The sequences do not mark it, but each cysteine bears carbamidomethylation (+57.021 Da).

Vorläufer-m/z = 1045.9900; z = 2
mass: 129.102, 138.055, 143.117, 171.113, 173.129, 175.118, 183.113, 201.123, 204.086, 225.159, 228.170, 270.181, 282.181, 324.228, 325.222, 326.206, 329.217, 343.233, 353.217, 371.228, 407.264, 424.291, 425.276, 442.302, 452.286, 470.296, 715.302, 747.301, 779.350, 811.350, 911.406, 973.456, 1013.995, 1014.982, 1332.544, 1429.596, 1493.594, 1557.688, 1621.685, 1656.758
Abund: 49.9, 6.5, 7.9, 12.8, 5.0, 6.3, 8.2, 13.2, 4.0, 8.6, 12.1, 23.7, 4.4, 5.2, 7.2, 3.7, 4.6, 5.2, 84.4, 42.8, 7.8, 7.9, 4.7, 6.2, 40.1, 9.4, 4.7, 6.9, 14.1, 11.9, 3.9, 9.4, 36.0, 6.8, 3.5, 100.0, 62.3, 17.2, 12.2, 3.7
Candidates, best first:
  GLVTVKPCYNYCSNIM[Oxidation]R	very likely, 90%
Bonds covered: 7 of 16; Protein match: Glypican-4 (GPC4, O75487); Residues: 259-275
Annotated peaks:
* 175.118 = y1
* 1493.594 = y11
* 747.301 = y11^2
* 1621.685 = y12
* 811.350 = y12^2
* 911.406 = y14^2
* 171.113 = b2
* 270.181 = b3
* 371.228 = b4
* 470.296 = b5
* 1656.758 = b14
* 1332.544 = y10-64
* 1429.596 = y11-64
* 715.302 = y11-64^2
* 1557.688 = y12-64
* 779.350 = y12-64^2
* 353.217 = b4-18
* 452.286 = b5-18
* 143.117 = a2
* 343.233 = a4
* 442.302 = a5
* 1013.995 = precursor-64^2
* 173.129 = internal VT-28
* 183.113 = internal VT-18
* 201.123 = internal VT
* 228.170 = internal VK
* 325.222 = internal VKP
* 329.217 = internal TVK

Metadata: Taxon: Homo sapiens. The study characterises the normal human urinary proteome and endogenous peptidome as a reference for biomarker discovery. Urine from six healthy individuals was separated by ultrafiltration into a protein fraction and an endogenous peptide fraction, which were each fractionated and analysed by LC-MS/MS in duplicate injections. The sample: material: urine; clinical group: healthy; extract: protein fraction (ultrafiltration retentate, digested); fraction: fraction 6; method: LC-MS/MS, Q Exactive. Fragmentation technique: HCD.